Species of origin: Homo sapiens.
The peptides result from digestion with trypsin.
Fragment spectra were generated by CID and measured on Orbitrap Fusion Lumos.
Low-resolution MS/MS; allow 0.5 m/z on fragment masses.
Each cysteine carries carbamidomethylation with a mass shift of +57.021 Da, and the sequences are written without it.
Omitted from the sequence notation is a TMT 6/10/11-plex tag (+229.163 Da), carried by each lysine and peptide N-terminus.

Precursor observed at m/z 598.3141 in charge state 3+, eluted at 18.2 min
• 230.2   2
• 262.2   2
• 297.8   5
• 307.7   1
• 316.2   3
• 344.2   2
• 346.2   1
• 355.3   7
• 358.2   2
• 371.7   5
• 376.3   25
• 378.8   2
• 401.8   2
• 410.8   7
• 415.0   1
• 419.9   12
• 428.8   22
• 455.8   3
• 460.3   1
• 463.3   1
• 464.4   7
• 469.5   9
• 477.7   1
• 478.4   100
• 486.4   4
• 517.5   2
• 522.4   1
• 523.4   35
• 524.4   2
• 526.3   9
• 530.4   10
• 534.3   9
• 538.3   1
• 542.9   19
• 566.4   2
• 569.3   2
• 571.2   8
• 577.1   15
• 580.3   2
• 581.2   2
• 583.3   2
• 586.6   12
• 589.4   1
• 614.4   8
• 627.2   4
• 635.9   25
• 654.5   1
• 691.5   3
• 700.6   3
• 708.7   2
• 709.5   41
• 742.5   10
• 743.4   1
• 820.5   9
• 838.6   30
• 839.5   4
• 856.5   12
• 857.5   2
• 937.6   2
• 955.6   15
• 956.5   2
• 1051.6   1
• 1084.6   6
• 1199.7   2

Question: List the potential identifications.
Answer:
1. QQQQNVEDAM[Oxidation]K	very high

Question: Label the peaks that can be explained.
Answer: 262.2 (y2^2); 297.8 (y3^2); 355.3 (y4^2); 371.7 (b4^2); 376.3 (y1); 410.8 (y5-18^2); 419.9 (y5^2 or b5-18^2); 428.8 (b5^2); 469.5 (y6^2 or b6-18^2); 478.4 (b6^2); 486.4 (b2); 523.4 (y2); 524.4 (y2 13C); 526.3 (y7^2); 542.9 (b7^2); 614.4 (b3); 635.9 (b9^2); 691.5 (y4-18); 700.6 (b10-18^2); 709.5 (y4 or b10^2); 742.5 (b4); 743.4 (b4 13C); 820.5 (y5-18); 838.6 (y5 or b5-18); 856.5 (b5); 857.5 (b5 13C); 955.6 (b6); 956.5 (b6 13C); 1051.6 (y7); 1084.6 (b7); 1199.7 (b8)

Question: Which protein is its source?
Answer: BUD13 homolog (BUD13, Q9BRD0), residues 506 to 516.

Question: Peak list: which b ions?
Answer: b2, b3, b4, b5, b6, b7, b8 and b9.